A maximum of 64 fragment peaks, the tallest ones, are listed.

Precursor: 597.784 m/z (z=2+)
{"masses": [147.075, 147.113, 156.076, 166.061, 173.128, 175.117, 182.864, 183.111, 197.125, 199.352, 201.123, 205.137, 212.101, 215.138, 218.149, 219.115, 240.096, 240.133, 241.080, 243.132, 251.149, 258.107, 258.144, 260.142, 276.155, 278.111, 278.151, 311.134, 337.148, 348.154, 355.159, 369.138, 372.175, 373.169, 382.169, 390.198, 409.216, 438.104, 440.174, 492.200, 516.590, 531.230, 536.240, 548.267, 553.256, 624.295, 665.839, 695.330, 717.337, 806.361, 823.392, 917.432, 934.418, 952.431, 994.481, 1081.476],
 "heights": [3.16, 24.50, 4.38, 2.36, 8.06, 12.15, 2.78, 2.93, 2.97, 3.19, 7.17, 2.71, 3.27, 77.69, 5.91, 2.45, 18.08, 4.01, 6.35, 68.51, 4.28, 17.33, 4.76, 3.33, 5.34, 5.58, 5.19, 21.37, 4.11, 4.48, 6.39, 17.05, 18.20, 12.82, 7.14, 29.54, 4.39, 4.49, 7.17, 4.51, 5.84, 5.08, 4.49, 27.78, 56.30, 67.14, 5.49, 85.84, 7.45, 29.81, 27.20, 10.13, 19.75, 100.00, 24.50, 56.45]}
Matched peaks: 147.113 = y1; 215.138 = a2; 240.096 = EQ-H2O internal; 243.132 = b2; 258.107 = EQ internal; 258.144 = y2-H2O; 276.155 = y2; 278.111 = YN internal; 372.175 = b3; 373.169 = y3-NH3; 390.198 = y3; 536.240 = y4-NH3; 553.256 = y4; 624.295 = y5; 695.330 = y6; 806.361 = y7-NH3; 823.392 = y7; 934.418 = y8-H2O; 952.431 = y8; 1081.476 = y9
Best hit: IEEQAAYNEK (0.99)
Monoisotopic mass: 1193.5564 Da
Cleavages seen: 9 of 9
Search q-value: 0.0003
Residues the ladder does not order: none

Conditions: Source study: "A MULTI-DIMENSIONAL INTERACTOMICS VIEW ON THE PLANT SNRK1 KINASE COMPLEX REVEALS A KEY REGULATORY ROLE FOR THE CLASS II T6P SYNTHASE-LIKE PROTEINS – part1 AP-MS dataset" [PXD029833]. Sampled organism(s): Arabidopsis thaliana. Proteolysis was carried out with trypsin.